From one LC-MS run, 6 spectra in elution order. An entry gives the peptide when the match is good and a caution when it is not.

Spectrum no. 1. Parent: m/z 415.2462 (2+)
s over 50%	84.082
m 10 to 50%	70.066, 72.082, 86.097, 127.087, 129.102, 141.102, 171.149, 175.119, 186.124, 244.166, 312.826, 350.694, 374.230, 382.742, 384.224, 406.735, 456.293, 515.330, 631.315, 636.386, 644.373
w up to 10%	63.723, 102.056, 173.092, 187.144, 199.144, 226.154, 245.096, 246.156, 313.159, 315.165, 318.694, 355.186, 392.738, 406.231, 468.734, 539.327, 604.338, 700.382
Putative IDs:
#1 KPM[+15.9949]PALR with an M+1 precursor - tentative
Ion assignments:
| m/z | ion |
|---|---|
| 70.07 | imm P |
| 84.08 | imm K-NH3 |
| 86.10 | imm L/I |
| 175.12 | y1+ |
| 226.15 | b2+ |
| 318.69 | y6-CH4SO++ |
| 350.69 | y6++ |
| 382.74 | precursor-CH4SO++ |
| 406.23 | precursor-NH3++ |
| 406.74 | precursor-NH3++ M+1 |
| 456.29 | y4+ |
| 539.33 | y5-CH4SO+ |
| 636.39 | y6-CH4SO+ |
| 700.38 | y6+ |

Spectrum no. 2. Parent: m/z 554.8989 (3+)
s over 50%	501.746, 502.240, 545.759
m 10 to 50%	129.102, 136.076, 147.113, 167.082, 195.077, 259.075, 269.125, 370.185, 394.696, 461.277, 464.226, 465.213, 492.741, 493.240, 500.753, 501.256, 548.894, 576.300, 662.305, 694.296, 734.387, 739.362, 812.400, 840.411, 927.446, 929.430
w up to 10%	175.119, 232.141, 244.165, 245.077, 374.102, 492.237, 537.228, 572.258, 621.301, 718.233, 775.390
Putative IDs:
#1 QM[+15.9949]DETDSTYDK[+57.0215]EK - tentative
#2 QM[+15.9949]DETDSTYDKE[+57.0215]K - speculative
Same sequence; the site is what is uncertain.
Ion assignments for the leading candidate:
| m/z | ion |
|---|---|
| 129.10 | y1-H2O+ |
| 136.08 | imm Y |
| 147.11 | y1+ |
| 259.08 | b2-NH3+ |
| 370.19 | y5++ |
| 374.10 | b3-NH3+ |
| 461.28 | y3+ |
| 464.23 | y7++ |
| 548.89 | precursor-H2O+++ |
| 572.26 | y9++ |
| 576.30 | y4+ |
| 694.30 | y11++ |
| 718.23 | b6-H2O+ |
| 739.36 | y5+ |
| 840.41 | y6+ |
| 927.45 | y7+ |

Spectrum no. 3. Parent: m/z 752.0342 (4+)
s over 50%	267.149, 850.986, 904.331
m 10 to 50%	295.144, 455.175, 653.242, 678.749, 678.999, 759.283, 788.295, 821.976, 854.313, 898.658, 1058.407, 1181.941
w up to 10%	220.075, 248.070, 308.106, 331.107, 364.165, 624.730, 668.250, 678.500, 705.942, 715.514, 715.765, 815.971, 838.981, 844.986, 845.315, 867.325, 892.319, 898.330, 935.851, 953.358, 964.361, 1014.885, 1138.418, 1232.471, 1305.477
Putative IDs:
#1 FFC[+57.0215]STSC[+57.0215]STGHANNEPC[+57.0215]H[+57.0215]GEGSC[+57.0215]GC[+57.0215]K - fair
Ion assignments:
| m/z | ion |
|---|---|
| 220.08 | C[+57.0215]S-CO internal |
| 248.07 | C[+57.0215]S internal |
| 267.15 | a2+ |
| 295.14 | b2+ |
| 308.11 | FC[+57.0215] internal |
| 364.17 | y3+ |
| 455.18 | b3+ |
| 653.24 | y11++ |
| 668.25 | y6+ |
| 678.50 | y24++++ |
| 678.75 | y24++++ M+1 |
| 679.00 | y24++++ M+2 |
| 705.94 | y19+++ |
| 759.28 | y20+++ |
| 788.30 | y21+++ |
| 821.98 | y22+++ |
| 850.99 | y23+++ |
| 854.31 | y8+ |
| 867.33 | y15++ |
| 904.33 | y24+++ |
| 935.85 | y16++ |
| 953.36 | y25+++ |
| 964.36 | y17++ |
| 1014.89 | y18++ |
| 1058.41 | y19++ |
| 1138.42 | y20++ |
| 1181.94 | y21++ |
| 1232.47 | y22++ |
| 1305.48 | y11+ |

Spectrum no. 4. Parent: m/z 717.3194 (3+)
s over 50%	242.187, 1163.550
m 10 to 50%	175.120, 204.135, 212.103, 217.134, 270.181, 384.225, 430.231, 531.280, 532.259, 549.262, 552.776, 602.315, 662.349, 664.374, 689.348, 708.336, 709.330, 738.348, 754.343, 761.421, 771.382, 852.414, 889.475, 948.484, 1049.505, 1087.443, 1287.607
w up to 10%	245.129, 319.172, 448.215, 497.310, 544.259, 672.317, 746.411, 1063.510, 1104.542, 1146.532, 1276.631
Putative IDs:
#1 FPYTTQM[+31.9898]EGPNYSATPEGK - good
Chemical formula: C94H136N22O34S
Calculated mass: 2148.9310 Da
Ion assignments:
| m/z | ion |
|---|---|
| 204.14 | y2+ |
| 217.13 | a2+ |
| 245.13 | b2+ |
| 430.23 | y4+ |
| 531.28 | y5+ |
| 532.26 | y10++ |
| 602.32 | y6+ |
| 672.32 | y7-NH3+ |
| 689.35 | y7+ |
| 738.35 | b6+ |
| 852.41 | y8+ |
| 1063.51 | y10+ |
| 1087.44 | b9+ |

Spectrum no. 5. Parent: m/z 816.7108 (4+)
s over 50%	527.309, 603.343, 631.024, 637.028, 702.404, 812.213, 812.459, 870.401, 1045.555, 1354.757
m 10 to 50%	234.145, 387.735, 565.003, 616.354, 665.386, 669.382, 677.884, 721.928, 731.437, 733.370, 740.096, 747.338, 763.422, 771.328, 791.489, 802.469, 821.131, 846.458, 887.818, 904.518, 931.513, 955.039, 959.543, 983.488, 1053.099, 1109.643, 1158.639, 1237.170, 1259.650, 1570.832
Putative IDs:
#1 RPALKPQPEAAAVIHLDTPVLNEAELAAISK with an M+1 precursor - firm
Chemical formula: C146H244N40O44
Calculated mass: 3261.8085 Da
Ion assignments:
| m/z | ion |
|---|---|
| 234.15 | y2+ |
| 387.74 | b7-NH3++ |
| 527.31 | b15+++ |
| 565.00 | b16+++ |
| 603.34 | b17+++ |
| 637.03 | b18+++ |
| 665.39 | b13++ |
| 669.38 | b19+++ |
| 677.88 | y13++ |
| 702.40 | b20+++ |
| 721.93 | b14++ |
| 731.44 | y7+ |
| 740.10 | b21+++ |
| 791.49 | b7+ |
| 802.47 | y8+ |
| 821.13 | b23+++ |
| 887.82 | b25+++ |
| 904.52 | b17++ |
| 931.51 | y9+ |
| 955.04 | b18++ |
| 1045.56 | y10+ |
| 1053.10 | b20++ |
| 1109.64 | b21++ |
| 1158.64 | y11+ |
| 1354.76 | y13+ |
| 1570.83 | y15+ |

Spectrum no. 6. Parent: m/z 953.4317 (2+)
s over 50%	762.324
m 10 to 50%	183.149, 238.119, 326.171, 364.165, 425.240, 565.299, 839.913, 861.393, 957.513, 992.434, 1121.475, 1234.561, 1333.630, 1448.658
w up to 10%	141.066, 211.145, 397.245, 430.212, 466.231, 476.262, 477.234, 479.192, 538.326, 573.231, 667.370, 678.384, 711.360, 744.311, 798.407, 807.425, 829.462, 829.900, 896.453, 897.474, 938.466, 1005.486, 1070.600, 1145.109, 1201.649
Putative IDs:
#1 AC[+57.0215]P[+15.9949]LDVLEMVPWDGC[+57.0215]K - tentative
Ion assignments:
| m/z | ion |
|---|---|
| 364.17 | y3+ |
| 479.19 | y4+ |
| 573.23 | b5+ |
| 744.31 | y6-H2O+ |
| 762.32 | y6+ |
| 861.39 | y7+ |
| 992.43 | y8+ |
| 1121.48 | y9+ |
| 1234.56 | y10+ |
| 1333.63 | y11+ |
| 1448.66 | y12+ |

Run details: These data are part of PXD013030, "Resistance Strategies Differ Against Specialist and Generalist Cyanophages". Digestion of the proteins employed trypsin. Data were collected with HCD fragmentation on Q Exactive.